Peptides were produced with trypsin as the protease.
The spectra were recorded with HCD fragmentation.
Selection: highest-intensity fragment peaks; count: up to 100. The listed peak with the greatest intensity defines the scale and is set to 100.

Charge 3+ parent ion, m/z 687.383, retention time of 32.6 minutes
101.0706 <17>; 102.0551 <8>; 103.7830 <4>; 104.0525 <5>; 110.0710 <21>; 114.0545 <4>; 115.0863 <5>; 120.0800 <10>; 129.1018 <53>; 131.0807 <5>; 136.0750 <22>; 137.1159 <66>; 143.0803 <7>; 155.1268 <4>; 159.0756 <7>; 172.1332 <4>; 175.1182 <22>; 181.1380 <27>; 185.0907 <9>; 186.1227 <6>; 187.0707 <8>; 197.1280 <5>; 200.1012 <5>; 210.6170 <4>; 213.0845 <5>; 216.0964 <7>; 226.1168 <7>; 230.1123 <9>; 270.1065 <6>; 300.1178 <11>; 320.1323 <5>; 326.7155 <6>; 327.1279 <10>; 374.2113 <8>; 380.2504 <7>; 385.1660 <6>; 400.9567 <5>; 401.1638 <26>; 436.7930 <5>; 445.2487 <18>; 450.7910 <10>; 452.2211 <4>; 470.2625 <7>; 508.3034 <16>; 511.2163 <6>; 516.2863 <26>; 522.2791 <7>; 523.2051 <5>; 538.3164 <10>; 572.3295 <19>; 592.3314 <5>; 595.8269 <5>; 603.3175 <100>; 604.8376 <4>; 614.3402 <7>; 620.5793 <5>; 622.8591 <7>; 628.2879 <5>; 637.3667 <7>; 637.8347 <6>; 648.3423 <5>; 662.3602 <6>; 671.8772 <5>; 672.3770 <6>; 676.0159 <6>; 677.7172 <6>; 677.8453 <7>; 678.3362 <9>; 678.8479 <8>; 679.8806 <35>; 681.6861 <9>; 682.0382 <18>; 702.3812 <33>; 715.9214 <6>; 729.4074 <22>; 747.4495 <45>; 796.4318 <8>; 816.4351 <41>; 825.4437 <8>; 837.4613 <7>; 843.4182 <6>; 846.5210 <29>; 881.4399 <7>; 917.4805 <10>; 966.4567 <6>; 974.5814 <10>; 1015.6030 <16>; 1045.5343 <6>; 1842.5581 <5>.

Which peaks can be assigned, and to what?
- Q immonium, 101.07
- int AA-CO, 115.09
- F immonium, 120.08
- b2^2, 129.10
- int SA-CO, 131.08
- int AA, 143.08
- int SA, 159.08
- y1, 175.12
- int AQ, 200.10
- int TN, 216.10
- int QT, 230.11
- y3, 374.21
- y4, 445.25
- b7^2, 450.79
- int ILDQ, 470.26
- b8^2, 508.30
- y5, 516.29
- b9^2, 572.33
- y6, 603.32
- b10-NH3^2, 614.34
- b10^2, 622.86
- b11^2, 679.88
- y7, 702.38
- b12^2, 729.41
- y8, 816.44
- y9, 917.48
- b8, 1015.60
- y10, 1045.53

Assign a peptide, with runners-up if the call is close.
KKRNFILDQTNVSAAAQR
Assignment confidence: 0.99

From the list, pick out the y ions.
y1, y3, y4, y5, y6, y7, y8, y9 and y10.

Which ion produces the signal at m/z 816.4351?
Assignment for m/z 816.4351: y8, i.e. the last 8 residues (NVSAAAQR), charge 1+.